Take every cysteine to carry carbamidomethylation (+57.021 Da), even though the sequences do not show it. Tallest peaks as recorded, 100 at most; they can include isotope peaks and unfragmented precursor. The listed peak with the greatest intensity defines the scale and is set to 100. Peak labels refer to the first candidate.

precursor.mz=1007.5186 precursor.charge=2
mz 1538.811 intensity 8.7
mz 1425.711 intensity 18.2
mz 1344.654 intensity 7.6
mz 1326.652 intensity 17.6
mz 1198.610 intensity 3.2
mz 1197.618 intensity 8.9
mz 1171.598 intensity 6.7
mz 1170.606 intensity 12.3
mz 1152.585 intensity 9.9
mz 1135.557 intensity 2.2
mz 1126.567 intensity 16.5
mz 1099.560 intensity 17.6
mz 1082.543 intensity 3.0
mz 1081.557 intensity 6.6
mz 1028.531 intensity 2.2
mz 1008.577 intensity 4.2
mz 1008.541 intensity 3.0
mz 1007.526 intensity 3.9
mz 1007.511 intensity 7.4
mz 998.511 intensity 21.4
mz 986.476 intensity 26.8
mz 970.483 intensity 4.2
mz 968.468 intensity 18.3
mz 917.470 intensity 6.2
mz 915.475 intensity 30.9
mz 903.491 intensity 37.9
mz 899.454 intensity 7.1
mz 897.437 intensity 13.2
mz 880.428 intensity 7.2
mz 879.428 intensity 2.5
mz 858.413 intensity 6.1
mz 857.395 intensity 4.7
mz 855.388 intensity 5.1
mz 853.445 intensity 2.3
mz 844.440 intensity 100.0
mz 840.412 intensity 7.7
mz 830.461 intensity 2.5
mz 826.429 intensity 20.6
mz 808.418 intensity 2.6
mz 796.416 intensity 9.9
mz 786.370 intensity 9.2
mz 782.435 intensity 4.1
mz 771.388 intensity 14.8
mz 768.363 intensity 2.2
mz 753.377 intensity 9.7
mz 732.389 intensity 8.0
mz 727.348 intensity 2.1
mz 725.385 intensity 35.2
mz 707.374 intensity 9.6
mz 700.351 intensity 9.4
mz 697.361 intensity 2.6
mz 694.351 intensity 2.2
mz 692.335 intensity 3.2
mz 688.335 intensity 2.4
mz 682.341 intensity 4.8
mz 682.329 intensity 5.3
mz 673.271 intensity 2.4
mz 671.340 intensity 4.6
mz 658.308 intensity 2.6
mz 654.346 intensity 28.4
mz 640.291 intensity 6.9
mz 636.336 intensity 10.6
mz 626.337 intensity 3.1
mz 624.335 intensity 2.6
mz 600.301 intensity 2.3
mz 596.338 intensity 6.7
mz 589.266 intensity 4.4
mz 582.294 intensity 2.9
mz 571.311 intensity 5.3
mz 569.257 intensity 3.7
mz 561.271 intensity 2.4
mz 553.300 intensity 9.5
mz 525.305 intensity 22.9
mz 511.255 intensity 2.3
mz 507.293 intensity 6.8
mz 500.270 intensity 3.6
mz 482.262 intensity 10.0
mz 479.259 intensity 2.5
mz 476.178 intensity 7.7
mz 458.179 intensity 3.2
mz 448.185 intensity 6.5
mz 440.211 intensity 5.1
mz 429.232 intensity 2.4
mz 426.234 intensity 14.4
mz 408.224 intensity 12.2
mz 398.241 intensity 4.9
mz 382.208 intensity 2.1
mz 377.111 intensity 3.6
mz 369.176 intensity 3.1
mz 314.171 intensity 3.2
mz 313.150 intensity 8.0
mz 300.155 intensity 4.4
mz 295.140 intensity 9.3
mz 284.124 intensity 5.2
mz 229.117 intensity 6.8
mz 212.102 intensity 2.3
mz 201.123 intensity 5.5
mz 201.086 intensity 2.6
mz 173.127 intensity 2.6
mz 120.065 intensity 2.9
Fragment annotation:
| m/z | ion |
|---|---|
| 120.065 | y1 +T |
| 844.440 | y9 |
| 915.475 | y10 +A |
| 201.123 | b2 +SI |
| 429.232 | b4 +ID |
| 500.270 | b5 +A |
| 571.311 | b6 +A |
| 700.351 | b7 +E |
| 771.388 | b8 +A |
| 858.413 | b9 +S |
| 986.476 | b11 +GA |
| 1099.560 | b12 +L |
| 1170.606 | b13 +A |
| 826.429 | y9-H2O |
| 1425.711 | y16-H2O |
| 482.262 | b5-H2O |
| 553.300 | b6-H2O |
| 682.341 | b7-H2O |
| 753.377 | b8-H2O |
| 840.412 | b9-H2O |
| 897.437 | b10-H2O |
| 968.468 | b11-H2O |
| 1081.557 | b12-H2O |
| 1152.585 | b13-H2O |
| 173.127 | a2 |
| 998.511 | parent-H2O^2 |
| 201.086 | int. AE |
| 212.102 | int. PGG |
| 229.117 | int. ID |
| 300.155 | int. IDA |
| 313.150 | int. PGGT |
| 426.234 | int. PGGTI |
| 525.305 | int. PGGTIV |
Peptide candidates:
1. SIIDAAEASGALAPGGTIVEAT [99%]
PTMs: none
Formula: C86H144N22O33
Precursor error: -2.0 ppm
Bonds covered: 11 of 21
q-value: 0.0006
Order not shown by the fragments: S1-I2, I3-D4, G10-A11, P14-A21

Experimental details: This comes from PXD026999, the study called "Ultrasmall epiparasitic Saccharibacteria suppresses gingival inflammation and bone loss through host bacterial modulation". Sample organism: Schaalia odontolytica. Sample details: material: cell wall; medium: brain heart infusion (BHI) broth; time: 24 h growth; extract: mutanolysin-released cell wall proteins. Protease used: trypsin. Source instrument: Orbitrap Fusion.